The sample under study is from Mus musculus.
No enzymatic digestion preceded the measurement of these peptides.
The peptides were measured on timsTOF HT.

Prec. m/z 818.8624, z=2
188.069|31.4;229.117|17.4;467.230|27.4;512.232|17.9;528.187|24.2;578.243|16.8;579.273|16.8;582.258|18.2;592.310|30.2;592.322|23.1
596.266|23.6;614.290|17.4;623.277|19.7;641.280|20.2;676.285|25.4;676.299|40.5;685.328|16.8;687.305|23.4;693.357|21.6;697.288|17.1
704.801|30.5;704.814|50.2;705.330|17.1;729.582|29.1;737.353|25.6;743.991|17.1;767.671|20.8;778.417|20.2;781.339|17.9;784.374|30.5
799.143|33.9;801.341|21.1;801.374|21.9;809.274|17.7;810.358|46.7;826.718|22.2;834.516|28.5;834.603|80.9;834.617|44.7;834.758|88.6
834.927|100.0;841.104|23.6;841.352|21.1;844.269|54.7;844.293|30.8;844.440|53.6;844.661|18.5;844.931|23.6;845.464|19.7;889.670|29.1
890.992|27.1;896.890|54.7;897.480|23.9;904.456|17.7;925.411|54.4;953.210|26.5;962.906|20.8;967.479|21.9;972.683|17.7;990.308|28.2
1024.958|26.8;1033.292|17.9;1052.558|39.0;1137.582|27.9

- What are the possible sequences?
  1) LDGPEEAECTKTGTW (almost certain, 99%)

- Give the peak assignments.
  592.310 y5 | 693.357 y6 | 925.411 y8 | 676.299 y12(2+) | 704.801 y13(2+) | 229.117 b2 | 512.232 b5 | 641.280 b6 | 841.352 b8 | 623.277 b6-H2O | 578.243 b11-H2O(2+) | 810.358 precursor-NH3(2+)

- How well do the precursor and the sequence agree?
  m/z (calc) = 818.8616; error = +1.0 ppm.

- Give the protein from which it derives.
  Beta-2-glycoprotein 1 (Apoh, Q01339), residues 240 to 254; number of other genes with the same peptide: 1.